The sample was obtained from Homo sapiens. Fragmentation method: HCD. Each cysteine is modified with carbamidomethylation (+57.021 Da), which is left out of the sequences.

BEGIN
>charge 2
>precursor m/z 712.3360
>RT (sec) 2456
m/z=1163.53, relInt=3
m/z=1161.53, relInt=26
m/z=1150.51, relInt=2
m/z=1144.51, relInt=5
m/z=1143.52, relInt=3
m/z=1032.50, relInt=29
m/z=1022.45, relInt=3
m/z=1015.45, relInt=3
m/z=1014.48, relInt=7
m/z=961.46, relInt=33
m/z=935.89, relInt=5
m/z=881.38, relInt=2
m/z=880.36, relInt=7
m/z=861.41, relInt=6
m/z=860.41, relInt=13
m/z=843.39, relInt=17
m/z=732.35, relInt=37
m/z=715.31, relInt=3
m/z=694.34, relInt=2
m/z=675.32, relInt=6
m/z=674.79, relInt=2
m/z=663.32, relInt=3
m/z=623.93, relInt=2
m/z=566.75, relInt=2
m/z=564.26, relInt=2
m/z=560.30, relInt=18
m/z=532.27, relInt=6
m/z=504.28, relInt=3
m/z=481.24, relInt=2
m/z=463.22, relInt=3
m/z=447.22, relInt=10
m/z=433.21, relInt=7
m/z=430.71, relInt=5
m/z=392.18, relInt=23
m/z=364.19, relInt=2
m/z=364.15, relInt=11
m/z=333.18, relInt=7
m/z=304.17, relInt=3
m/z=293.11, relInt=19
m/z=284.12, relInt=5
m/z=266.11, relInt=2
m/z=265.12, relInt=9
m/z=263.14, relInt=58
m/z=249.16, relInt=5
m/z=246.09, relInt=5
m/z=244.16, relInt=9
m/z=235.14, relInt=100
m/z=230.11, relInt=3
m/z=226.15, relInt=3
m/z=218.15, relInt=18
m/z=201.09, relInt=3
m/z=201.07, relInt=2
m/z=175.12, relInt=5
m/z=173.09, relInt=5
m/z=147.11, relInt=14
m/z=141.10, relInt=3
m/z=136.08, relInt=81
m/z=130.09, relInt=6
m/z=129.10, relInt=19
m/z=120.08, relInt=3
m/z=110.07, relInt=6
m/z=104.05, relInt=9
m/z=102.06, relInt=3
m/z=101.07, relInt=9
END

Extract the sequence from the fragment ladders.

The 2+ precursor ion, m/z 712.3360, has neutral mass 1422.657 Da.

The y series is read from the C-terminus and starts from water plus a proton (19.018):
y1 147.11: +128.09 = K
y2 218.15: +71.04 = A
y3 333.18: +115.03 = D
y4 447.22: +114.04 = N
y5 560.30: +113.08 = L/I
y6 675.32: +115.02 = D
y7 732.35: +57.03 = G
y8 860.41: +128.06 = Q
y9 961.46: +101.05 = T
y10 1032.50: +71.04 = A
y11 1161.53: +129.03 = E
MH+ exceeds the last y ion by 262.13, corresponding to a gap that could be V + Y

b series, read from the N-terminus, beginning at a proton (1.007):
b2 263.14: +262.13 = a gap that could be V + Y
b3 392.18: +129.04 = E
b4 463.22: +71.04 = A
b5 564.26: +101.04 = T

From these steps alone: {262.13}EATQGDLNDAK. Leu and Ile weigh the same, so both are written L.

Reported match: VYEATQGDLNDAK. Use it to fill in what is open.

VY accounts for the 262.13 gap (calc. 262.132).
Its calculated mass is 1422.663 Da, and the precursor gives 1422.657.

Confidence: 99%
Interpreted peaks:
235.14,a2
136.08,Imm-Y
263.14,b2
732.35,y7
961.46,y9
1032.50,y10
1161.53,y11
392.18,b3
129.10,y1-H2O
293.11,internal YE
218.15,y2
560.30,y5
843.39,y8-NH3
147.11,y1
860.41,y8
364.15,internal YEA
447.22,y4
101.07,Imm-Q
265.12,internal YE-CO
333.18,y3
1014.48,y10-H2O
130.09,y1-NH3
675.32,y6
430.71,y8 2+
173.09,internal AT
1144.51,y11-NH3
1015.45,y10-NH3
201.09,internal EA
463.22,b4
1143.52,y11-H2O
102.06,Imm-E
230.11,internal TQ
364.19,a3
481.24,y9 2+
564.26,b5